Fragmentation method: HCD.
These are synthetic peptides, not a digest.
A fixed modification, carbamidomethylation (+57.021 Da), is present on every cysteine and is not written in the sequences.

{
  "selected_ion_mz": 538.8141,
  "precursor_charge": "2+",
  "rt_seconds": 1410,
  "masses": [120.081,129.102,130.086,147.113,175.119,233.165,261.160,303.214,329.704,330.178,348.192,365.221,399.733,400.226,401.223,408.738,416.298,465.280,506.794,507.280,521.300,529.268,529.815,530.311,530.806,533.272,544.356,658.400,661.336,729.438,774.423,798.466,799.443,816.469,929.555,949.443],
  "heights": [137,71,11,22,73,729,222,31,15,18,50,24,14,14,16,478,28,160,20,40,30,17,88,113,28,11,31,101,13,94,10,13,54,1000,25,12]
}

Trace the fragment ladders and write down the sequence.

The precursor is at m/z 538.8141, its charge is 2+, and its neutral mass is 1075.614 Da.

y series, read from the C-terminus, starting from water plus a proton (19.018):
y1 175.119: +156.101 = R
y2 303.214: +128.095 = K
y3 416.298: +113.084 = L/I
y4 544.356: +128.058 = Q
y5 658.400: +114.044 = N
y6 729.438: +71.038 = A
y7 816.469: +87.031 = S
y8 929.555: +113.086 = L/I
Step from the final y ion to the whole peptide (MH+): 147.07 = F

Start at 1.007 (a proton) and follow the b series from the N-terminus:
b2 261.160: +260.153 = possibly F + L/I
b3 348.192: +87.032 = S
b5 533.272: +185.080 = possibly A + N, or G + Q
b6 661.336: +128.064 = Q
b7 774.423: +113.087 = L/I
Beyond the last b ion, up to the whole peptide (MH+, less water): 284.19 = possibly K + R

The matched sequence, FISANQLKR, has a theoretical mass of 1075.614 Da. The steps do not tell L from I, so the letters chosen there are not shown by the ladders.

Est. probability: 0.99
Identified fragments: 175.119: y1; 303.214: y2; 416.298: y3; 544.356: y4; 658.400: y5; 329.704: y5++; 729.438: y6; 365.221: y6++; 816.469: y7; 408.738: y7++; 929.555: y8; 465.280: y8++; 261.160: b2; 348.192: b3; 533.272: b5; 661.336: b6; 774.423: b7; 798.466: y7-H2O; 799.443: y7-NH3; 399.733: y7-H2O++; 400.226: y7-NH3++; 330.178: b3-H2O; 401.223: b4-H2O; 233.165: a2; 529.815: p-H2O++; 120.081: F immonium; 530.311: p-H2O++ M+1